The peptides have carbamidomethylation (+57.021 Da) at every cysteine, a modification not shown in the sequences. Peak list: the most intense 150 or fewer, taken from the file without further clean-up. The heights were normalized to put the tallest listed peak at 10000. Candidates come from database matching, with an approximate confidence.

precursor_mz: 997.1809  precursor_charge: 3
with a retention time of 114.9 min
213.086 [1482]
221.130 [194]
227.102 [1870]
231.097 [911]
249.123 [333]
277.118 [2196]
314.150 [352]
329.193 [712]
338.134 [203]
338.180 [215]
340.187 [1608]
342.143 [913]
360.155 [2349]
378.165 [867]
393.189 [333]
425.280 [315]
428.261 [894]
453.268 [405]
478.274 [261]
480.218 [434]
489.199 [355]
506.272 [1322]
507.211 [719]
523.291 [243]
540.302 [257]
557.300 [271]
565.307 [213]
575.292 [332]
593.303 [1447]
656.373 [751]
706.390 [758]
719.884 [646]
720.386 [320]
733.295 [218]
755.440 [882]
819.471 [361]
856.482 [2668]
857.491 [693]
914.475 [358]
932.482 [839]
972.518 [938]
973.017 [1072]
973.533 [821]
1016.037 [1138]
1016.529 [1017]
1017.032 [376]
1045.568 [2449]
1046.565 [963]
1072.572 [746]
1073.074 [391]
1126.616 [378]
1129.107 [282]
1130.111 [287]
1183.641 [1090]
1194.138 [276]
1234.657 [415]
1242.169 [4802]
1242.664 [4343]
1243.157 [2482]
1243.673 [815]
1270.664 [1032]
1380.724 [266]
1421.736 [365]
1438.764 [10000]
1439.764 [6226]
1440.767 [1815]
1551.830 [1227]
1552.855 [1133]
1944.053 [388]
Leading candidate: ETFEPELLSPASHLPASGGNVTVVEVGPR (99%)
Formula: C132H209N35O44
Theoretical neutral mass: 2988.5193 Da
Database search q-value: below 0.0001
Fragment assignments: b2-H2O 213.09, int(TF-CO) 221.13, int(EP) 227.10, b2 231.10, int(TF) 249.12, int(FE) 277.12, y3 329.19, int(SHL) 338.18, int(PEL) 340.19, b3-H2O 360.16, b3 378.17, int(PASH) 393.19, y4 428.26, int(PELL) 453.27, y9 2+ 478.27, b4-H2O 489.20, int(PASHL) 506.27, b4 507.21, int(PELLS) 540.30, y5 557.30, y6 656.37, y15 2+ 719.88, y15 2+ iso1 720.39, b6 733.30, y7 755.44, y8 856.48, y8 iso1 857.49, y20 2+ 972.52, y20 2+ iso1 973.02, y21 2+ 1016.04, y22 2+ 1072.57, y22 2+ iso1 1073.07, y11 1126.62, y23 2+ 1129.11, y12 1183.64, y25 2+ 1242.17, y25 2+ iso1 1242.66, y25 2+ iso2 1243.16, y13 1270.66, y15-NH3 1421.74, y15 1438.76, y15 iso1 1439.76, y15 iso2 1440.77, y16 1551.83, y20 1944.05

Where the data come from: Species sampled: Chlamydomonas reinhardtii. Experimental condition: material: soluble secretome of mating gametes; extract: SDS-PAGE gel slice, tryptic digest. The peptides result from digestion with trypsin. Data were collected on Orbitrap Fusion.